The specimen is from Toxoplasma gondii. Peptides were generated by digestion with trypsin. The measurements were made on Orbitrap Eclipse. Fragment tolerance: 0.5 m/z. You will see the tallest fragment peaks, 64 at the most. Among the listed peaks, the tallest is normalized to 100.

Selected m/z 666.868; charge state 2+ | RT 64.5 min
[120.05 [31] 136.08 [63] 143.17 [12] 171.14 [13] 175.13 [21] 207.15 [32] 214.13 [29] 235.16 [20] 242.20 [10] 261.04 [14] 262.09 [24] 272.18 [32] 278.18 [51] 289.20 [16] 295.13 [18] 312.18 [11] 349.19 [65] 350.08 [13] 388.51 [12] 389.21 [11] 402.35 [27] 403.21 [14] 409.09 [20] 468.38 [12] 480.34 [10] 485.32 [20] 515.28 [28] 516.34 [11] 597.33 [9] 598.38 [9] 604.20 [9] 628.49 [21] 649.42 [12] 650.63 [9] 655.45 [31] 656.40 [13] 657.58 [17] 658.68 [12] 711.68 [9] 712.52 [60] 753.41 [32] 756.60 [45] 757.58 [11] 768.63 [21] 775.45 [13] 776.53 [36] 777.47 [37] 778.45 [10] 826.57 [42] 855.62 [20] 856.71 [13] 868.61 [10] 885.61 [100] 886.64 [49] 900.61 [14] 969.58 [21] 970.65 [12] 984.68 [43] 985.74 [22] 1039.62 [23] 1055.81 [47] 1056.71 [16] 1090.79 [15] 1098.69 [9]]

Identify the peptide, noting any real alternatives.
YNAVEQIIINR
Estimated probability: 99%

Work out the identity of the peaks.
175.13	y1
289.20	y2
402.35	y3
515.28	y4
628.49	y5
756.60	y6
885.61	y7
984.68	y8
1055.81	y9
278.18	b2
349.19	b3
272.18	y2-NH3
868.61	y7-NH3
350.08	b3 isotope
516.34	y4 isotope
757.58	y6 isotope
886.64	y7 isotope
985.74	y8 isotope
1056.71	y9 isotope

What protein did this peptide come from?
Optic atrophy 3 protein (Opa3) protein (TGME49_254050, A0A125YG82), residues 45 to 55.